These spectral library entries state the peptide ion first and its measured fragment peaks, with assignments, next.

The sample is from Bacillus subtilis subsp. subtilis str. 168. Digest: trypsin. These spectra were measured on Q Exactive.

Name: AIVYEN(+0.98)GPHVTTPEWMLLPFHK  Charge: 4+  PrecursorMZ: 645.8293
Mz: 104.053 | rel: 13 | ion: immonium M
Mz: 110.072 | rel: 10 | ion: immonium H
Mz: 130.065 | rel: 7
Mz: 136.076 | rel: 31 | ion: immonium Y
Mz: 147.113 | rel: 4 | ion: y(1)
Mz: 148.061 | rel: 9
Mz: 157.134 | rel: 100 | ion: a(2)
Mz: 159.092 | rel: 48 | ion: immonium W
Mz: 185.129 | rel: 48 | ion: b(2)
Mz: 199.108 | rel: 4 | ion: int TP
Mz: 219.098 | rel: 17
Mz: 227.103 | rel: 8 | ion: int PE
Mz: 228.135 | rel: 4
Mz: 235.144 | rel: 22 | ion: int VY-CO
Mz: 263.139 | rel: 8 | ion: int VY
Mz: 265.119 | rel: 5
Mz: 266.161 | rel: 7 | ion: y(2)-H2O
Mz: 284.168 | rel: 11 | ion: y(2)
Mz: 284.198 | rel: 4 | ion: b(3)
Mz: 382.187 | rel: 7 | ion: int PFH
Mz: 413.183 | rel: 4 | ion: int PEW
Mz: 528.293 | rel: 50 | ion: y(4)
Mz: 641.378 | rel: 17 | ion: y(5)
Mz: 754.463 | rel: 22 | ion: y(6)
Mz: 834.476 | rel: 4
Mz: 852.482 | rel: 6
Mz: 885.501 | rel: 17 | ion: y(7)
Mz: 923.523 | rel: 14
Mz: 1000.434 | rel: 4
Mz: 1063.472 | rel: 5
Mz: 1071.586 | rel: 11 | ion: y(8)
Mz: 1099.504 | rel: 3
Mz: 1226.533 | rel: 4
Mz: 1297.674 | rel: 8 | ion: y(10)
Mz: 1325.600 | rel: 8
Mz: 1412.616 | rel: 5
Mz: 2005.000 | rel: 6 | ion: y(17)
Mz: 2116.037 | rel: 4 | ion: y(18)-H2O
Mz: 2134.052 | rel: 8 | ion: y(18)
Mz: 2297.108 | rel: 5 | ion: b(20)
Estimated probability: 90%